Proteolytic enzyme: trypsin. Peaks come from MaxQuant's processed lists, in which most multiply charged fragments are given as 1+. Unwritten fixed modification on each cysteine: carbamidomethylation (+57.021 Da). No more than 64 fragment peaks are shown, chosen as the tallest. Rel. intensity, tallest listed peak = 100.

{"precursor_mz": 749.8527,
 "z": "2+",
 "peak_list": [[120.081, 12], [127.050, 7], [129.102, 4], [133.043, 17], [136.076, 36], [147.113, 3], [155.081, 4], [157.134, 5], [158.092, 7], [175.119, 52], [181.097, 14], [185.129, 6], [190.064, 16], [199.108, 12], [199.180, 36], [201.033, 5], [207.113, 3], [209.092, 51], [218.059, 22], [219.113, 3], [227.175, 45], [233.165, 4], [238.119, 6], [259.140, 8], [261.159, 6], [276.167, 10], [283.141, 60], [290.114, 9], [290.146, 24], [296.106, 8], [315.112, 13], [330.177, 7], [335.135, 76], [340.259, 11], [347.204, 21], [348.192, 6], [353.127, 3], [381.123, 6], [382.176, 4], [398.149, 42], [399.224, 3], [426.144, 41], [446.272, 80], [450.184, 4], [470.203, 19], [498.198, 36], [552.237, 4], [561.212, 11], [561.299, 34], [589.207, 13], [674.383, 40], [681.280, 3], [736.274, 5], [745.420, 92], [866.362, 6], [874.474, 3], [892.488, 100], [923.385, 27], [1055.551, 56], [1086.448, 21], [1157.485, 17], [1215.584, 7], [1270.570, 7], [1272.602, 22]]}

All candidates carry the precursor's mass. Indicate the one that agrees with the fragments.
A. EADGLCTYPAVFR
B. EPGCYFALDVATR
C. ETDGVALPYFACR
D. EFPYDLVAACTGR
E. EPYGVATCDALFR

B, namely EPGCYFALDVATR. Matching the b and y ions to the spectrum gives 1 for A, 11 for B, 1 for C, 1 for D and 2 for E.

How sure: 0.99
Assignments: 120.08 is F immonium, 133.04 is C(cam) immonium, 136.08 is Y immonium, 155.08 is int(PG), 157.13 is int(AL-CO), 158.09 is y1-NH3+, 175.12 is y1+, 185.13 is int(AL), 190.06 is int(GC-CO), 199.11 is a2+, 209.09 is b2-H2O+, 218.06 is int(GC), 219.11 is int(FA), 259.14 is y2-NH3+, 276.17 is y2+, 315.11 is int(PGC), 330.18 is y3-NH3+, 347.20 is y3+, 381.12 is int(GCY), 382.18 is int(YFA), 399.22 is int(ALDV), 426.14 is b4-H2O+, 446.27 is y4+, 561.30 is y5+, 589.21 is b5-H2O+, 674.38 is y6+, 736.27 is b6-H2O+, 745.42 is y7+, 874.47 is y8-H2O+, 892.49 is y8+, 1055.55 is y9+, 1215.58 is y10+, 1272.60 is y11+